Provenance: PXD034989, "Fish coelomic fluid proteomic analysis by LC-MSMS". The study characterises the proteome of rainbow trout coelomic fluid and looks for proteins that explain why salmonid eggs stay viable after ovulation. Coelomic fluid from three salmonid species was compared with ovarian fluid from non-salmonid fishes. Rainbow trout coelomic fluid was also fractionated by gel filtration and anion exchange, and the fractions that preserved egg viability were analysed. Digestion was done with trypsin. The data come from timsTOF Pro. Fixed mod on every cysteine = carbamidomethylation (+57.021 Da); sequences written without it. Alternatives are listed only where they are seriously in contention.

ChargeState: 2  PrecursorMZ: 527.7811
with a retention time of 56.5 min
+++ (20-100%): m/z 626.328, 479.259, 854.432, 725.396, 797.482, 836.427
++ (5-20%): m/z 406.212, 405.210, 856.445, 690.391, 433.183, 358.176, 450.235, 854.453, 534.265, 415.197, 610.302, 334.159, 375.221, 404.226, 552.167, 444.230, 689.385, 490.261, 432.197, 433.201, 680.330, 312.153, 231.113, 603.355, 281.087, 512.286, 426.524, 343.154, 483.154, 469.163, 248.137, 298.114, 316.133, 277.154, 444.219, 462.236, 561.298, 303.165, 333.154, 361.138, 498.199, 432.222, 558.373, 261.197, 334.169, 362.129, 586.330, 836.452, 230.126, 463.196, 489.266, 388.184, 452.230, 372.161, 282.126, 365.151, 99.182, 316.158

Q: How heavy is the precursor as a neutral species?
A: 1053.548 Da, the result of (m/z minus 1.00728) times 2.

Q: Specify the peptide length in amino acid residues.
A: 9 residues long.

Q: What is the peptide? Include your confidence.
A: SIEVFGQFK (very strong)

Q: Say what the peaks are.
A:
  479.259 y4
  626.328 y5
  725.396 y6
  854.432 y7
  277.154 y2-NH3
  405.210 y3-NH3
  462.236 y4-NH3
  836.427 y7-H2O
  312.153 b3-H2O
  333.154 int. FGQ
  432.222 int. VFGQ